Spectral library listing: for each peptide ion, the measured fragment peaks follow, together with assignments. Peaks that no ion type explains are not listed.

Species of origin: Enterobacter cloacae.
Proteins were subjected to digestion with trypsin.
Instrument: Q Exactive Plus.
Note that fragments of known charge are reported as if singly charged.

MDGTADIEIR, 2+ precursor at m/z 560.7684
• 84.045 26 [imm(E-H2O)]
• 86.097 180 [imm(L/I)]
• 102.056 25 [imm(E)]
• 104.053 999 [imm(M)]
• 112.088 21 [imm(R-NH3)]
• 131.082 74 [internal-GT-CO]
• 141.066 18 [internal-GT-H2O]
• 158.092 35 [y1-NH3]
• 159.077 70 [internal-GT]
• 175.119 238 [y1]
• 219.080 246 [a2]
• 247.075 367 [b2]
• 256.093 59 [internal-DGT-H2O]
• 271.178 37 [y2-NH3]
• 274.104 55 [internal-DGT]
• 288.204 326 [y2]
• 304.096 119 [b3]
• 345.142 19 [internal-DGTA]
• 387.133 52 [b4-H2O]
• 400.224 33 [y3-NH3]
• 405.144 32 [b4]
• 417.247 152 [y3]
• 486.243 18 [y9-H2O++]
• 530.331 470 [y4]
• 645.358 494 [y5]
• 716.396 680 [y6]
• 817.444 177 [y7]
• 856.455 149 [y8-H2O]
• 874.465 963 [y8]
• 971.476 148 [y9-H2O]
• 989.492 809 [y9]
Reliability: 0.99

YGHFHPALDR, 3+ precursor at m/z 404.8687
• 86.097 400 [imm(L/I)]
• 110.072 306 [imm(H)]
• 112.088 27 [imm(R-NH3)]
• 120.081 163 [imm(F)]
• 136.076 900 [imm(Y)]
• 141.103 106 [internal-PA-CO]
• 158.093 38 [y1-NH3]
• 169.098 67 [internal-PA]
• 175.119 357 [y1]
• 193.097 38 [a2]
• 195.088 163 [internal-GH]
• 221.093 27 [b2]
• 257.141 91 [internal-HF-CO]
• 285.135 173 [internal-HF]
• 290.147 30 [y2]
• 321.644 37 [b5++]
• 342.157 121 [internal-GHF]
• 358.152 81 [b3]
• 403.231 189 [y3]
• 428.229 33 [y7++]
• 474.268 367 [y4]
• 477.226 44 [a4]
• 479.215 41 [internal-GHFH]
• 496.756 33 [y8++]
• 505.221 43 [b4]
• 571.321 999 [y5]
• 614.285 167 [a5]
• 642.279 69 [b5]
• 708.382 217 [y6]
• 855.451 102 [y7]
• 992.509 96 [y8]
• 1049.531 235 [y9]
• 1212.593 52 [precursor]
Reliability: 0.99

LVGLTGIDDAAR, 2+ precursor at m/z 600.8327
• 86.097 871 [imm(L/I)]
• 143.118 95 [internal-GL-CO]
• 171.113 62 [internal-GL]
• 175.119 142 [y1]
• 185.165 663 [a2]
• 197.129 68 [internal-LT-H2O]
• 213.160 266 [b2]
• 214.161 29 [b2 M+1]
• 215.140 32 [internal-LT]
• 254.150 28 [internal-GLT-H2O]
• 270.181 380 [b3]
• 272.160 49 [internal-GLT]
• 317.194 146 [y3]
• 432.221 143 [y4]
• 547.247 153 [y5]
• 660.331 84 [y6]
• 717.353 425 [y7]
• 800.391 31 [y8-H2O]
• 818.401 803 [y8]
• 913.471 33 [y9-H2O]
• 931.485 87 [y9]
• 970.495 121 [y10-H2O]
• 988.507 999 [y10]
• 1087.574 53 [y11]
Reliability: 0.99

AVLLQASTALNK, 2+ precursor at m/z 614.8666
• 86.097 999 [imm(L/I)]
• 101.072 366 [imm(Q)]
• 129.103 361 [y1-H2O]
• 130.087 74 [y1-NH3]
• 143.118 431 [a2]
• 147.113 180 [y1]
• 157.134 87 [internal-AL-CO]
• 171.113 573 [b2]
• 185.129 58 [internal-AL]
• 199.181 151 [internal-LL-CO]
• 227.176 98 [internal-LL]
• 242.151 89 [internal-LQ]
• 261.157 120 [y2]
• 284.197 470 [b3]
• 355.235 65 [internal-LLQ]
• 374.240 67 [y3]
• 445.278 67 [y4]
• 546.325 59 [y5]
• 633.359 150 [y6]
• 704.393 410 [y7]
• 814.441 187 [y8-H2O]
• 815.424 229 [y8-NH3]
• 832.452 352 [y8]
• 945.538 273 [y9]
Reliability: 0.99

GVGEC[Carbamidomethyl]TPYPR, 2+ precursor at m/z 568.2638
• 84.045 50 [imm(E-H2O)]
• 102.056 119 [imm(E)]
• 129.103 999 [a2]
• 133.043 57 [imm(C(cam))]
• 136.076 92 [imm(Y)]
• 157.098 222 [b2]
• 159.077 80 [internal-GE-CO]
• 175.119 126 [y1]
• 187.072 180 [internal-GE]
• 199.108 94 [internal-TP]
• 214.119 105 [b3]
• 255.145 50 [y2-NH3]
• 262.086 38 [internal-C[Carbamidomethyl]T]
• 272.172 132 [y2]
• 347.102 52 [internal-GEC[Carbamidomethyl]]
• 532.287 821 [y4]
• 633.335 265 [y5]
• 793.367 590 [y6]
• 922.405 80 [y7]
• 979.432 782 [y8]
Reliability: 0.99

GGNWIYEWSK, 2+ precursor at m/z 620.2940
• 129.103 222 [y1-H2O]
• 136.076 106 [imm(Y)]
• 147.113 100 [y1]
• 159.092 373 [imm(W)]
• 229.094 201 [b3]
• 234.145 149 [y2]
• 387.178 253 [a4]
• 415.173 120 [b4]
• 420.225 330 [y3]
• 500.264 68 [a5]
• 511.232 84 [b5-NH3]
• 528.257 77 [b5]
• 549.269 186 [y4]
• 611.784 83 [precursor-NH3++]
• 712.331 999 [y5]
• 825.416 632 [y6]
• 1011.493 140 [y7]
Reliability: 0.99